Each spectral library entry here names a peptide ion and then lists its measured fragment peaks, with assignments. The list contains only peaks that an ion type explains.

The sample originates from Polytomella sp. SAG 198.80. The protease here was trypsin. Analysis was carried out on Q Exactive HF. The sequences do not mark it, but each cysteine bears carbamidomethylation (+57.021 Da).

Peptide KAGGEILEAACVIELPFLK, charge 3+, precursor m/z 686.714
120.081 8 b3-H2O++
129.102 7 y1-H2O+
133.043 4 Imm-C(cam)
147.112 6 y1+
183.149 5 internal LP-CO
211.144 4 internal LP
243.134 7 internal EI
245.128 7 internal PF
260.196 11 y2+
315.131 3 internal AGGE
358.212 11 internal LPF
399.717 5 b8++
504.317 85 y4+
528.312 30 a6+
556.304 16 b6+
617.399 17 y5+
669.389 30 b7+
746.439 35 y6+
798.432 83 b8+
859.528 100 y7+
869.457 31 b9+
940.503 46 b10+
958.591 29 y8+
1100.547 31 b11+
Confidence in the match: 99%

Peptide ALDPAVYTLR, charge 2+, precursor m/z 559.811
136.075 2 Imm-Y
157.133 6 a2+
169.097 2 internal PA
175.118 4 y1+
268.165 1 internal PAV
300.157 2 b3+
389.250 2 y3+
410.239 3 y7++
552.314 18 y4+
651.378 24 y5+
722.417 25 y6+
819.470 100 y7+
934.490 22 y8+
Confidence in the match: 99%